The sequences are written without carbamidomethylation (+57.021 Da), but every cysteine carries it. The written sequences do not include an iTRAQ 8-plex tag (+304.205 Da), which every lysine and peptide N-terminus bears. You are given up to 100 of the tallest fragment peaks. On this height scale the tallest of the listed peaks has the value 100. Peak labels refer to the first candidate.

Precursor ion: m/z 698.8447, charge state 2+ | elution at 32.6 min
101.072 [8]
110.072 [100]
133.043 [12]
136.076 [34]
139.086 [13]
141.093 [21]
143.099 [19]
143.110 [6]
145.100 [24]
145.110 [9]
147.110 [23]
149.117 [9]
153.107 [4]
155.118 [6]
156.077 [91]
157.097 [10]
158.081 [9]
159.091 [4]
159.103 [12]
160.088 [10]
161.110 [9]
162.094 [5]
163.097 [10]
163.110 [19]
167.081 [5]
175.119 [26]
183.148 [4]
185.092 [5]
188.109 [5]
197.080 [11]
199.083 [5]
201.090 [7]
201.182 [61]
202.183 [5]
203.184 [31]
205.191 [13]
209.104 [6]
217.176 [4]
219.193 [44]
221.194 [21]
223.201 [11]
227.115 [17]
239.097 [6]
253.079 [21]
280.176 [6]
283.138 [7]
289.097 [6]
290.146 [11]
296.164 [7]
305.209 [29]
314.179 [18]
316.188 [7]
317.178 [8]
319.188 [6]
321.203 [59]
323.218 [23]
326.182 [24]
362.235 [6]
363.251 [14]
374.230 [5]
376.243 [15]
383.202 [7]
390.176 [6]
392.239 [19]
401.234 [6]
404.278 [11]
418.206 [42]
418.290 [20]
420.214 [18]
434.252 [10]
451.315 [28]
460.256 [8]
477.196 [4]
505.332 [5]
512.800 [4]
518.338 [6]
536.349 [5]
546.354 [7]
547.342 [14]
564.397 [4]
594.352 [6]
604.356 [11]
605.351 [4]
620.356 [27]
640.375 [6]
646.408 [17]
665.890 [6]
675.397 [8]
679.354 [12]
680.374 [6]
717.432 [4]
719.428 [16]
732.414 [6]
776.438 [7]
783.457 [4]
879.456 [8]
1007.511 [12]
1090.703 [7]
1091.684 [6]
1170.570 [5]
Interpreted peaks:
- imm. Q, 101.072
- imm. H, 110.072
- imm. C(cam), 133.043
- imm. Y, 136.076
- y1, 156.077
- y2-H2O, 209.104
- y2, 227.115
- y3, 390.176
- b1, 392.239
- b2, 505.332
- b3, 620.356
- b4, 719.428
- b5, 879.456
- b6, 1007.511
- b7, 1170.570
Best hit: SLDVCQYAH
Conf.: near certain
Other possibilities: none
Modified residues: only the fixed ones
Formula: C53[13C]7H93N16[15N]O19S
Precursor mass error: -0.8 ppm
Matched intensity: 26%
Cleavages seen: 8 of 8
Observed mass: 1395.675 Da

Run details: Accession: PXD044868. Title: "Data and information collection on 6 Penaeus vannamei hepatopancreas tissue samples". The sample under study is from Penaeus vannamei. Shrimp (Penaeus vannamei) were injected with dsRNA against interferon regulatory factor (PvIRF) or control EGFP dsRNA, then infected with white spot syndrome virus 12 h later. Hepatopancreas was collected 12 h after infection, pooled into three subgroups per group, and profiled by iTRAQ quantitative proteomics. The sample: material: hepatopancreas; treatment: white spot syndrome virus infection; time: 12 h post infection. Proteins were digested with trypsin. Which instrument? Q Exactive HF.